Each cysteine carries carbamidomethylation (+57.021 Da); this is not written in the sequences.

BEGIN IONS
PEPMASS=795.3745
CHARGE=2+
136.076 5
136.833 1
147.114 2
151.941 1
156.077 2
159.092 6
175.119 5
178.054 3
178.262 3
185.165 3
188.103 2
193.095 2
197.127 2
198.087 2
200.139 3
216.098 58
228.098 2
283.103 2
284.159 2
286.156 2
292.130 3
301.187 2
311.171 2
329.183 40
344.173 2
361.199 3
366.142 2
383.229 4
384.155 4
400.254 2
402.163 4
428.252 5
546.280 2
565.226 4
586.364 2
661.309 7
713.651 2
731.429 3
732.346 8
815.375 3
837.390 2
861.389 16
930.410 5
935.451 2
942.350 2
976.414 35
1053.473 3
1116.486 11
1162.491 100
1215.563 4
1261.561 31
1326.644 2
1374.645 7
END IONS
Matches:
  TNLVWDEAS[+27.9949]GQWR (strong, 90%)
Modifications: formylation on S9; Formula: C70H100N20O23; Error: +4.7 ppm; Bonds covered: 10 of 12; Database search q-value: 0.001; Species: Mus musculus; Neutral mass: 1588.734 Da; Order not shown by the fragments: T1-N2, G10-Q11
Assigned peaks:
- 1162.491: y9
- 216.098: b2
- 329.183: b3
- 976.414: y8
- 1261.561: y10
- 861.389: y7
- 732.346: y6
- 1374.645: y11
- 661.309: y5
- 159.092: imm W
- 428.252: b4
- 175.119: y1
- 361.199: y2
- 286.156: int(VW)
- 546.280: y4
- 311.171: b3-H2O
- 301.187: a3
- 400.254: a4
- 188.103: a2
- 198.087: b2-H2O
- 344.173: y2-NH3

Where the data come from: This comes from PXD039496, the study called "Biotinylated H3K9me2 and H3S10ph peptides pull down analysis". Biological source: Mus musculus. Conditions of this sample: strain: EGFP-SSC cell line; material: spermatogonial stem cell lysate; treatment: H3K9me2 peptide bait; time: 48 h differentiation co-culture; extract: biotin-streptavidin peptide pull-down, on-bead digest. Protease for the digest: trypsin. The instrument was Orbitrap Fusion Lumos. Peaks come from MaxQuant's processed lists, in which most multiply charged fragments are given as 1+.